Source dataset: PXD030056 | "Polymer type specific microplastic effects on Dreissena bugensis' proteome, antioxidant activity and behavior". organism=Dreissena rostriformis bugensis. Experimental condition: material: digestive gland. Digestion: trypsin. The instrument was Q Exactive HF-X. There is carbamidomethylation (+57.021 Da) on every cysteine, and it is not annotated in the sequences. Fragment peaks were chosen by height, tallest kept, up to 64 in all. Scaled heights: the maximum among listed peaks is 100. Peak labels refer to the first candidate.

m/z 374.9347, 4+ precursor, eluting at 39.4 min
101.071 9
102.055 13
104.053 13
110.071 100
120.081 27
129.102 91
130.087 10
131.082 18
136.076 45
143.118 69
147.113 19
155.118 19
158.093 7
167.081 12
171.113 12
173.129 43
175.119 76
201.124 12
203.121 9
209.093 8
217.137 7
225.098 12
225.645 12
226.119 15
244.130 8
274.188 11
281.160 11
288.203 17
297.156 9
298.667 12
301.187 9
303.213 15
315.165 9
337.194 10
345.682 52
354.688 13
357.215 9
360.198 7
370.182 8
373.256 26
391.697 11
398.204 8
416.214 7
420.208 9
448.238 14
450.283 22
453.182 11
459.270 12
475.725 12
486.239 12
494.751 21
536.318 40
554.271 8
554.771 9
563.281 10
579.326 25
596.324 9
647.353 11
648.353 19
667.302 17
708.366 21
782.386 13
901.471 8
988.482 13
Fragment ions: 101.071 = Imm-Q; 102.055 = Imm-E; 104.053 = Imm-M; 120.081 = Imm-F; 158.093 = y1-17; 175.119 = y1; 225.645 = y3^2; 226.119 = b2-18; 244.130 = b2; 281.160 = y4-18^2; 297.156 = b3-18; 301.187 = int(KAT); 303.213 = y2; 315.165 = b3; 345.682 = y5-18^2; 354.688 = y5^2; 398.204 = b4-18; 416.214 = b4; 420.208 = y6^2; 450.283 = y3; 475.725 = y7-17^2; 579.326 = y4; 708.366 = y5
Putative IDs: {"DKATNQMEEFKR": 0.99}
Formula: C62H101N19O22S | Calculated mass: 1495.7089 Da | Error: +0.5 ppm | Explained intensity: 33% | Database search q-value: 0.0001 | Residues the ladder does not order: D1-K2, N5-Q6